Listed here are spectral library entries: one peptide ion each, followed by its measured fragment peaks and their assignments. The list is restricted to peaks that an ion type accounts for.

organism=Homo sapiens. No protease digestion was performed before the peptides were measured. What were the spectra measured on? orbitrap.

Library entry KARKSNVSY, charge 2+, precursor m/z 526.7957
136.08 17 imm. Y
182.08 23 y1
269.11 20 y2
334.70 9 b6-NH3(2+)
668.38 9 b6-NH3
685.41 37 b6
756.48 100 a7
767.45 15 b7-NH3
784.48 37 b7
843.52 27 a8
853.51 8 b8-H2O
854.48 13 b8-NH3
871.51 19 b8
924.49 10 y8
ID confidence: near certain